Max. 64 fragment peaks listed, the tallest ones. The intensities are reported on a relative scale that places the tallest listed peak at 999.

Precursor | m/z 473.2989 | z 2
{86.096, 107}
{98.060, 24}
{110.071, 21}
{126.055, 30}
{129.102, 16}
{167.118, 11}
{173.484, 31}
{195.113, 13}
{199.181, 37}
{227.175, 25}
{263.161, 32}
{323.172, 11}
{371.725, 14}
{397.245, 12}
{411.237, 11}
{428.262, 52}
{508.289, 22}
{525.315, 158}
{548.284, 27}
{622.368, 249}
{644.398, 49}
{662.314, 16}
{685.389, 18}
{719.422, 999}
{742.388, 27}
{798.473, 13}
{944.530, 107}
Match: LLPPPPRVG (0.99)
Monoisotopic mass: 944.5807 Da
Precursor error: +2.7 ppm
Intensity explained: 81%
Bonds covered: 4 of 8
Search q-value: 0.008
Species: Homo sapiens
Peaks accounted for: 428.262 = y4, 525.315 = y5, 263.161 = y5^2, 622.368 = y6, 719.422 = y7, 227.175 = b2, 411.237 = y4-NH3, 508.289 = y5-NH3, 199.181 = a2, 167.118 = internal PP-CO, 195.113 = internal PP, 86.096 = immonium L/I

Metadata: Sample: Homo sapiens. Experimental condition: run type: fraction series; strain: SK-N-MC expressing HLA-A*02:01; material: cells; health: Ewing sarcoma; treatment: untreated; extract: HLA class I peptides (bb7.2 immunoprecipitation); fraction: 6. The peptides under study were measured in the absence of a protease digestion step. MS instrument: Orbitrap Fusion.